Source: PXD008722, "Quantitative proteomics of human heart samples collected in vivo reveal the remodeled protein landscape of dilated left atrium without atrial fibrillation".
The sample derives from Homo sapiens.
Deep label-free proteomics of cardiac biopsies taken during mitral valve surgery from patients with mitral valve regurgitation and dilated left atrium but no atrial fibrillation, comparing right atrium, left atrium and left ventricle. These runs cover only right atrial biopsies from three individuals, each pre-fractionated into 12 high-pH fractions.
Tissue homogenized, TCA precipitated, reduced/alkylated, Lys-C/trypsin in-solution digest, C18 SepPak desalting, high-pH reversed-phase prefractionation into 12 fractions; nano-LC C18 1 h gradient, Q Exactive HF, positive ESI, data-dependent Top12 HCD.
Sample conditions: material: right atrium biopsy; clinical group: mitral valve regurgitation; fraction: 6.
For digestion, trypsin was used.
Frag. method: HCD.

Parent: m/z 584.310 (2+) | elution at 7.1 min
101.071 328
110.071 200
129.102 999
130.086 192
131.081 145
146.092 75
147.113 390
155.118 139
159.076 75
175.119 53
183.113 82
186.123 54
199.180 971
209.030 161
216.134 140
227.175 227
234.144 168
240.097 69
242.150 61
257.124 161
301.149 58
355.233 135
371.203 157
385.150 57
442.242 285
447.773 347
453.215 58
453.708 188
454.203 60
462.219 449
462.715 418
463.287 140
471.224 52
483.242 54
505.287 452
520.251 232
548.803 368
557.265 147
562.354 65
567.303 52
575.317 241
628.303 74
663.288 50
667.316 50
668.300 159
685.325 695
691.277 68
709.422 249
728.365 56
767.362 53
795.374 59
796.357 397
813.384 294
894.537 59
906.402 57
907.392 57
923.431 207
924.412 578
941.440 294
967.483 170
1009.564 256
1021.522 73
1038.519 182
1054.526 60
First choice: LIQQGADAHSK
Match probability: 99%
Formula: C49H82N16O17
Calculated monoisotopic mass: 1166.6044 Da
Explained intensity: 65%
Species: Homo sapiens
Measured neutral mass: 1166.605 Da
Stretches of unproven order: none
Peak assignments: immonium Q at 101.071; immonium H at 110.071; y1-H2O at 129.102; y1-NH3 at 130.086; y1 at 147.113; a2 at 199.180; y2-H2O at 216.134; b2 at 227.175; y2 at 234.144; int IQ at 242.150; int QQ at 257.124; b3 at 355.233; y3 at 371.203; y4 at 442.242; y9-H2O++ at 462.219; y9-NH3++ at 462.715; y9++ at 471.224; y5 at 557.265; y6 at 628.303; y7-H2O at 667.316; y7-NH3 at 668.300; y7 at 685.325; y8-H2O at 795.374; y8-NH3 at 796.357; y8 at 813.384; y9-H2O at 923.431; y9-NH3 at 924.412; y9 at 941.440; y10 at 1054.526